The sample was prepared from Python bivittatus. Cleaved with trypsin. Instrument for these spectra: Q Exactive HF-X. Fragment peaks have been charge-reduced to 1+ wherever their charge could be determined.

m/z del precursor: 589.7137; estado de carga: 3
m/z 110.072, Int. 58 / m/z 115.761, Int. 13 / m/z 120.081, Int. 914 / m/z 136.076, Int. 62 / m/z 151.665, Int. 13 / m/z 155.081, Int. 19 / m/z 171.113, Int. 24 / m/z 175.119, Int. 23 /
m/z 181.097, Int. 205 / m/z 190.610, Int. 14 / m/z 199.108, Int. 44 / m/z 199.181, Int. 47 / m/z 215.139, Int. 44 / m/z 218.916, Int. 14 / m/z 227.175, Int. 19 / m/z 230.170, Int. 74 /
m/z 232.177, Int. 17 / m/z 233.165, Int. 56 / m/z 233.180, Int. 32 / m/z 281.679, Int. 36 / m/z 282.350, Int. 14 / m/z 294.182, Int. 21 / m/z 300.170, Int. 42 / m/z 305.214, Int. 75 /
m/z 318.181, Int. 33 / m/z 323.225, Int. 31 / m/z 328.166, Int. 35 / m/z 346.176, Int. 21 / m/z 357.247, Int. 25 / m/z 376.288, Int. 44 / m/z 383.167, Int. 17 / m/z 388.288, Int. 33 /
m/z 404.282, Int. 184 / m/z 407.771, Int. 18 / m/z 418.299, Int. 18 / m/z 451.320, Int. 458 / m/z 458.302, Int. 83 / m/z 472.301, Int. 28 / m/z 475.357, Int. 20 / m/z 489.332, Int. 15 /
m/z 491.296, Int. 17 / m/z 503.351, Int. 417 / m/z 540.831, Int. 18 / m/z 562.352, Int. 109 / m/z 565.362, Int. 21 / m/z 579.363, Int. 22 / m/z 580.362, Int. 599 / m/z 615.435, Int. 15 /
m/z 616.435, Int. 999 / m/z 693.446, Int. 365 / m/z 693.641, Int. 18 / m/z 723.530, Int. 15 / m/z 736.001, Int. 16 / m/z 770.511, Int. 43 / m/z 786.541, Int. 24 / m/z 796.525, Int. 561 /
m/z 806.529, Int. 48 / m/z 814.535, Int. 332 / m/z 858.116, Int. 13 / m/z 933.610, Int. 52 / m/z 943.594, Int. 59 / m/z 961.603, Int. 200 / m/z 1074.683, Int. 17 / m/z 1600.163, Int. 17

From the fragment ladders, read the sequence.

Taking the precursor at m/z 589.7137 with its charge of 3+, we get a neutral mass of 1766.119 Da.

Beginning at water plus a proton (19.018), read the y ions from the C-terminus:
y1 451.320: +432.302 = K(+304.21)
y2 580.362: +129.042 = E
y3 693.446: +113.084 = L/I
y4 806.529: +113.083 = L/I
The gap from the last y ion to the whole peptide (MH+) is 960.60, which corresponds to an open gap

In the b series, reading runs from the N-terminus and begins at a proton (1.007):
b1 404.282: +403.275 = V with the terminal +304.21
b2 503.351: +99.069 = V
b3 616.435: +113.084 = L/I
b5 814.535: +198.100 = a gap that may be P + T (this step gives no order)
b6 961.603: +147.068 = F
b7 1074.683: +113.080 = L/I
What is left from the last b ion to MH+ less water: 674.43 = an open gap

So far the sequence reads (+304.21)-VVL(198.100 Da)FLLEK(+304.21), with masses in place of the unread parts. Leu and Ile weigh the same, so both are written L.

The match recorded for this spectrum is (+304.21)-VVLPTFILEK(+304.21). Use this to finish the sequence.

- PT: calculated 198.100, observed 198.100
The peptide's calculated mass is 1766.120 Da.

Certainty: 0.99
Fragment ions: 451.32 y1 +K(+304.21); 580.36 y2 +E; 693.45 y3 +L; 806.53 y4 +I; 404.28 b1 +(+304.21)-V; 503.35 b2 +V; 616.44 b3 +L; 814.54 b5 +PT; 961.60 b6 +F; 1074.68 b7 +I; 562.35 y2-H2O; 281.68 y2-H2O++; 796.53 b5-H2O; 943.59 b6-H2O; 376.29 a1; 475.36 a2; 786.54 a5; 933.61 a6; 171.11 internal PT-CO; 181.10 internal PT-H2O; 199.11 internal PT; 199.18 internal IL-CO; 227.18 internal IL; 328.17 internal PTF-H2O; 346.18 internal PTF; 120.08 imm(F); 305.21 whole tag